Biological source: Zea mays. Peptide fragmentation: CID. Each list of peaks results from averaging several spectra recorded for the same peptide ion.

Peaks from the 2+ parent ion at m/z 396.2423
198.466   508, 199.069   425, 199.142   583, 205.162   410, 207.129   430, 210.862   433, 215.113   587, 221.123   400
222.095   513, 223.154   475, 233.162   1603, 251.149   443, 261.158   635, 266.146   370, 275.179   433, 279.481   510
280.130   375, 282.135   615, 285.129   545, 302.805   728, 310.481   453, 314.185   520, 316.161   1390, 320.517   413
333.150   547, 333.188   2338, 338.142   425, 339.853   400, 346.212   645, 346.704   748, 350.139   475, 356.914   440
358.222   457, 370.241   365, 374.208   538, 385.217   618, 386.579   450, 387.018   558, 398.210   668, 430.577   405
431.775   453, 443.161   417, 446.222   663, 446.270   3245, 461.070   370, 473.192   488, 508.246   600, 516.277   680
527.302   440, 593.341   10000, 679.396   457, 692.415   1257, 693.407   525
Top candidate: VVFITGR
Conf.: fairly high
Competing matches: none
PTMs: none | Molecular formula: C37H62N10O9 | Intensity explained: 54% | Bond coverage: 4 of 6 | Order taken from the database: T5-R7
Ions assigned:
198.466   508 [unassigned], 199.069   425 [unassigned], 199.142   583 [b2], 205.162   410 [unassigned], 207.129   430 [unassigned], 210.862   433 [unassigned], 215.113   587 [y2-17], 221.123   400 [unassigned]
222.095   513 [unassigned], 223.154   475 [unassigned], 233.162   1603 [internal-FI-28], 251.149   443 [unassigned], 261.158   635 [internal-FI], 266.146   370 [unassigned], 275.179   433 [unassigned], 279.481   510 [unassigned]
280.130   375 [unassigned], 282.135   615 [unassigned], 285.129   545 [unassigned], 302.805   728 [unassigned], 310.481   453 [unassigned], 314.185   520 [unassigned], 316.161   1390 [y3-17], 320.517   413 [unassigned]
333.150   547 [unassigned], 333.188   2338 [y3], 338.142   425 [unassigned], 339.853   400 [unassigned], 346.212   645 [b3], 346.704   748 [y6^2], 350.139   475 [unassigned], 356.914   440 [unassigned]
358.222   457 [unassigned], 370.241   365 [unassigned], 374.208   538 [unassigned], 385.217   618 [unassigned], 386.579   450 [unassigned], 387.018   558 [unassigned], 398.210   668 [unassigned], 430.577   405 [unassigned]
431.775   453 [unassigned], 443.161   417 [unassigned], 446.222   663 [unassigned], 446.270   3245 [y4], 461.070   370 [unassigned], 473.192   488 [unassigned], 508.246   600 [unassigned], 516.277   680 [unassigned]
527.302   440 [unassigned], 593.341   10000 [y5], 679.396   457 [unassigned], 692.415   1257 [y6], 693.407   525 [y6+i]